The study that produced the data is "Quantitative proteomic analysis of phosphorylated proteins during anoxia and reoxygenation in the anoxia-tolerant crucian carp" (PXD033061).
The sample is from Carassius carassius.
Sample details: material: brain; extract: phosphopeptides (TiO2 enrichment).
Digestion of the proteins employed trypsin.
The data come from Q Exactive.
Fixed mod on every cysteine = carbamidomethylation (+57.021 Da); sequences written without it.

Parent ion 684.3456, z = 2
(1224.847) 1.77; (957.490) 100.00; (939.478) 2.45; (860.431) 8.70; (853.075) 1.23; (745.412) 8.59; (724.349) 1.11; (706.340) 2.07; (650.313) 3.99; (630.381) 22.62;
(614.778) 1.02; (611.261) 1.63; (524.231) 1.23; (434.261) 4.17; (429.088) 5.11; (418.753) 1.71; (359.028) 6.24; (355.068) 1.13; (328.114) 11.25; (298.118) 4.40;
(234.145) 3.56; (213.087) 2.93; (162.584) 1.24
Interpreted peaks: y2 234.15, y4 434.26, y6 630.38, y7 745.41, y8 860.43, y9 957.49, b2 298.12, y9-H2O 939.48, internal-PD 213.09, internal-PDD 328.11, internal-PDDPV 524.23
Proposed sequence: (-17.03)-QWLPDDPVSLSK (confidence 99%)
Formula: C63H94N14O20 | Theoretical neutral mass: 1366.6769 Da | Bonds covered: 7 of 11 | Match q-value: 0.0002 | Neutral mass: 1366.677 Da